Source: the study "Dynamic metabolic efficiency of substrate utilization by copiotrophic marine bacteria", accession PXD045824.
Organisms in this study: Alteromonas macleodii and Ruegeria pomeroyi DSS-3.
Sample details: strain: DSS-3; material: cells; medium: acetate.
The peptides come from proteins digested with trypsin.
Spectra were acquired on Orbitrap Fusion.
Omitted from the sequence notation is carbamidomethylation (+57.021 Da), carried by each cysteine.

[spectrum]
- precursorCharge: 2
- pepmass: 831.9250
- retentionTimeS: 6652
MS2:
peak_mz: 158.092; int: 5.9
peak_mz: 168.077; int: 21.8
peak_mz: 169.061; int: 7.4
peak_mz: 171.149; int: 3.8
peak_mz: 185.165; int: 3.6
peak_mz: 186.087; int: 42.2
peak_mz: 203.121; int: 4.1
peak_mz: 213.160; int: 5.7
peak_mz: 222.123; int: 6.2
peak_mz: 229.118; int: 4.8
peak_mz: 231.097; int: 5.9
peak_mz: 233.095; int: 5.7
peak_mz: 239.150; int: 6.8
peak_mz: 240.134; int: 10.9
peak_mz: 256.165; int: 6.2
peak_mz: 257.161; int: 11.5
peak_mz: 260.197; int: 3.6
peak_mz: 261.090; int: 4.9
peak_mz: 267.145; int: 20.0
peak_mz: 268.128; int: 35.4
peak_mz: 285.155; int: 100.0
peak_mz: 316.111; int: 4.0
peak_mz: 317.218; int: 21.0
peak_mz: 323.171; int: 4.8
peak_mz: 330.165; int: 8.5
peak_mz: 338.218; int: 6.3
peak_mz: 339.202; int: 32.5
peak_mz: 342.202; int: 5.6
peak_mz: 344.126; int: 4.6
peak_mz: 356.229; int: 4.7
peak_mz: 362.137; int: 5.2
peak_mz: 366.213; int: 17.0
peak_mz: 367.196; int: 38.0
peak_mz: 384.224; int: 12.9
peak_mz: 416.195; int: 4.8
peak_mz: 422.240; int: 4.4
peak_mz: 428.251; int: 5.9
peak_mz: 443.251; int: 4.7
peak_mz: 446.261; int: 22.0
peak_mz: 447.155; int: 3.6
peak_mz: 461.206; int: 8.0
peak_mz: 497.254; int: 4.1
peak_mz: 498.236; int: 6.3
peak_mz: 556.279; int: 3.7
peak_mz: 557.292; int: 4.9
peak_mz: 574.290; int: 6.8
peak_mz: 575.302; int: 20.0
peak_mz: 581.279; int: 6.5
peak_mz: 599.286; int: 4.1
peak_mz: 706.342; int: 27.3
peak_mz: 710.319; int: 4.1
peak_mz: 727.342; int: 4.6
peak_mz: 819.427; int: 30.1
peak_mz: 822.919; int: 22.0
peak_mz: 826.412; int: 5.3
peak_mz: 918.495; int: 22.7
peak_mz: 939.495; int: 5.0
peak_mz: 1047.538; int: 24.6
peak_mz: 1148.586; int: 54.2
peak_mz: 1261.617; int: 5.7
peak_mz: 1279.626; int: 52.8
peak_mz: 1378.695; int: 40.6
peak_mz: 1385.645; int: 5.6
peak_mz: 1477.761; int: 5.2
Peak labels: 260.197 -> y(2) | 317.218 -> y(3) | 446.261 -> y(4) | 575.302 -> y(5) | 706.342 -> y(6) | 819.427 -> y(7) | 918.495 -> y(8) | 1047.538 -> y(9) | 1148.586 -> y(10) | 1279.626 -> y(11) | 1378.695 -> y(12) | 1477.761 -> y(13) | 186.087 -> b(2) | 285.155 -> b(3) | 384.224 -> b(4) | 428.251 -> y(4)-18 | 557.292 -> y(5)-18 | 1261.617 -> y(11)-18 | 168.077 -> b(2)-18 | 169.061 -> b(2)-17 | 267.145 -> b(3)-18 | 268.128 -> b(3)-17 | 366.213 -> b(4)-18 | 367.196 -> b(4)-17 | 497.254 -> b(5)-18 | 498.236 -> b(5)-17 | 599.286 -> b(6)-17 | 727.342 -> b(7)-18 | 826.412 -> b(8)-18 | 939.495 -> b(9)-18 | 1385.645 -> b(13)-18 | 158.092 -> a(2) | 257.161 -> a(3) | 356.229 -> a(4) | 822.919 -> prec-18(2+) | 185.165 -> internal-VL-28 | 213.160 -> internal-VL | 229.118 -> internal-EV | 231.097 -> internal-TE | 233.095 -> internal-MT | 256.165 -> internal-GVV | 261.090 -> internal-ME | 316.111 -> internal-EEG | 330.165 -> internal-TEV | 342.202 -> internal-EVL | 344.126 -> internal-MTE-18 | 362.137 -> internal-MTE | 443.251 -> internal-TEVL | 447.155 -> internal-MEEG | 461.206 -> internal-VMTE
Peptide candidates:
1. QGVVMTEVLMEEGIK (high)
Mods: none; Chemical formula: C71H123N17O24S2; Mass error: -0.8 ppm; Matched intensity: 88%; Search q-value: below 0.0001; Species: Ruegeria pomeroyi; Neutral mass: 1661.835 Da; Residues the ladder does not order: Q1-G2, I14-K15